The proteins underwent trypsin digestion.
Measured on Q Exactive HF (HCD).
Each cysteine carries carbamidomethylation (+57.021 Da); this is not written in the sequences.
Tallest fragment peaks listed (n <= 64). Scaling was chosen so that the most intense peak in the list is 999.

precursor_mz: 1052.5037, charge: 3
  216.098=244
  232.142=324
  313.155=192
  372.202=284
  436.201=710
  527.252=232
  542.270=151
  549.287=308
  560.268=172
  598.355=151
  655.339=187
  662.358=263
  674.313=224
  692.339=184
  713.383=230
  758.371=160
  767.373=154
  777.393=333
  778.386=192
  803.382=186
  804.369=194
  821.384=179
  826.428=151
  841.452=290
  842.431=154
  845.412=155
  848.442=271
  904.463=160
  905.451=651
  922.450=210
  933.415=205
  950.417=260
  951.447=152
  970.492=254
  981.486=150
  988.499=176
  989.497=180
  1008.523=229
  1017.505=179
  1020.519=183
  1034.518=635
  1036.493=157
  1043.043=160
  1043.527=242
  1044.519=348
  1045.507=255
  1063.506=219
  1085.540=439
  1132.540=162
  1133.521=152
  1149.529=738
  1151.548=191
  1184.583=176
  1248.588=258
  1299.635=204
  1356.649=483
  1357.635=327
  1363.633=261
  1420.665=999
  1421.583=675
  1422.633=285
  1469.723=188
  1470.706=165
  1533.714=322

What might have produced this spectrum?
NTESLFEELSSAGSGLIGDVDEGADLLGM[Oxidation]GR, 0.99

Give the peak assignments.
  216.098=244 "b2"
  232.142=324 "y2"
  313.155=192 "none"
  372.202=284 "y4-CH4SO"
  436.201=710 "y4"
  527.252=232 "b5-H2O"
  542.270=151 "none"
  549.287=308 "y5"
  560.268=172 "none"
  598.355=151 "none"
  655.339=187 "none"
  662.358=263 "y6"
  674.313=224 "b6-H2O"
  692.339=184 "b6"
  713.383=230 "none"
  758.371=160 "y15-H2O++"
  767.373=154 "y15++"
  777.393=333 "y7"
  778.386=192 "none"
  803.382=186 "none"
  804.369=194 "none"
  821.384=179 "b7"
  826.428=151 "none"
  841.452=290 "none"
  842.431=154 "none"
  845.412=155 "none"
  848.442=271 "y8"
  904.463=160 "none"
  905.451=651 "y9"
  922.450=210 "none"
  933.415=205 "none"
  950.417=260 "b8"
  951.447=152 "y20-NH3++"
  970.492=254 "none"
  981.486=150 "none"
  988.499=176 "none"
  989.497=180 "none"
  1008.523=229 "none"
  1017.505=179 "none"
  1020.519=183 "none"
  1034.518=635 "y10"
  1036.493=157 "none"
  1043.043=160 "none"
  1043.527=242 "none"
  1044.519=348 "none"
  1045.507=255 "b9-H2O"
  1063.506=219 "b9"
  1085.540=439 "none"
  1132.540=162 "b10-H2O"
  1133.521=152 "b10-NH3"
  1149.529=738 "y11"
  1151.548=191 "none"
  1184.583=176 "none"
  1248.588=258 "y12"
  1299.635=204 "y13-CH4SO"
  1356.649=483 "y14-CH4SO"
  1357.635=327 "none"
  1363.633=261 "y13"
  1420.665=999 "y14"
  1421.583=675 "none"
  1422.633=285 "none"
  1469.723=188 "none"
  1470.706=165 "y29++"
  1533.714=322 "y15"

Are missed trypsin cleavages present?
None.